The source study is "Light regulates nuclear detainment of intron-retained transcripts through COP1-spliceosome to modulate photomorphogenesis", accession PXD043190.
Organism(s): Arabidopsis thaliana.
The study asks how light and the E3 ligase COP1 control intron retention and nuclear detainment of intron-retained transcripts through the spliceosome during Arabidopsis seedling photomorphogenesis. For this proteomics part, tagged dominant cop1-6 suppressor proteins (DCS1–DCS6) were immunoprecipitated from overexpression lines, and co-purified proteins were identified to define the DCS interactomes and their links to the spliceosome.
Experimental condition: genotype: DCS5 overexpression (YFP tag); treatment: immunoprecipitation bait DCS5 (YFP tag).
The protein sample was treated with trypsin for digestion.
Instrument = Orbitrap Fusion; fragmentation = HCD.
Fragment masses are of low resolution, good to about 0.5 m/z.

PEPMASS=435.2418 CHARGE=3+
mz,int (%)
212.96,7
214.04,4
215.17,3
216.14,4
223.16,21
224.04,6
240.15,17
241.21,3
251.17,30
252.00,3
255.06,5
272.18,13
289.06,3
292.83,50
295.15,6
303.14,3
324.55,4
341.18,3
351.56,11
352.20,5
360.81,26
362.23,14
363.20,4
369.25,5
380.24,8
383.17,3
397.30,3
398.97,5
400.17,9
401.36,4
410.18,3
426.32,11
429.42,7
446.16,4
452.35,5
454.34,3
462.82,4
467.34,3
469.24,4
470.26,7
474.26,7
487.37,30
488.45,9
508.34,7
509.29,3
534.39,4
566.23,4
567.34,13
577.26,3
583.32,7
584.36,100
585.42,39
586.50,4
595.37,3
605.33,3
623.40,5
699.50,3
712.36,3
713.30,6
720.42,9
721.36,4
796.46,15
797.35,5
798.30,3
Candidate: REIKGDPAYVR
Probability correct: 80%
Other possibilities: something unlisted (20%)
Neutral mass: 1302.704 Da
Ion assignments: 508.34 [y(4)] | 605.33 [y(5)] | 720.42 [y(6)] | 360.81 [y(6)^2] | 584.36 [b(5)] | 292.83 [b(5)^2] | 699.50 [b(6)] | 796.46 [b(7)] | 380.24 [y(7)-H2O^2] | 567.34 [b(5)-NH3] | 585.42 [b(5)+i] | 721.36 [y(6)+i] | 797.35 [b(7)+i]